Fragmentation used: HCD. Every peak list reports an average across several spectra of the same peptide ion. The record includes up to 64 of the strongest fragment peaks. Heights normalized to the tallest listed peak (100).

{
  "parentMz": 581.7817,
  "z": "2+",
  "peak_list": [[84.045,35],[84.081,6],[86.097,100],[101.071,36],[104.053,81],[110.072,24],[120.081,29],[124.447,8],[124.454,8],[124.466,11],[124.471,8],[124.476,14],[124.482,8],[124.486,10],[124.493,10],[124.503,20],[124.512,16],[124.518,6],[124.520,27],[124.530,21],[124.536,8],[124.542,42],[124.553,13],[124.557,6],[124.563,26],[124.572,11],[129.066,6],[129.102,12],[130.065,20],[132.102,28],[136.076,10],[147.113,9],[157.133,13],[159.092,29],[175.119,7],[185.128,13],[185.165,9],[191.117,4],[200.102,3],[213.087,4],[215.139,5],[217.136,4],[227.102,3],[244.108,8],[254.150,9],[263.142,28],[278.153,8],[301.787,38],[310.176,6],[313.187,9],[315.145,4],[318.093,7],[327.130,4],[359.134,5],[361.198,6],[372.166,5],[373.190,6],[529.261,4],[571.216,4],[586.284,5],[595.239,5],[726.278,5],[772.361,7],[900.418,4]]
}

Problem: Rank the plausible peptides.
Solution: LAQTDGWQML
Posterior probability: 0.99

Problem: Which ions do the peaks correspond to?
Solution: 84.045 imm(Q-NH3), 86.097 imm(L/I), 101.071 imm(Q), 104.053 imm(M), 132.102 y1, 157.133 a2, 159.092 imm(W), 185.128 b2, 263.142 y2, 313.187 b3, 359.134 int(DGW), 372.166 int(GWQ), 373.190 y3-H2O, 529.261 b5, 586.284 b6, 772.361 b7, 900.418 b8

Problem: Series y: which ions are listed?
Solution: y1 and y2.

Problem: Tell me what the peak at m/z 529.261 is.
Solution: The ion b5 gives the peak at m/z 529.261; it corresponds to the first 5 residues (LAQTD), charge 1+.

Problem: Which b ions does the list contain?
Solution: b2, b3, b5, b6, b7 and b8.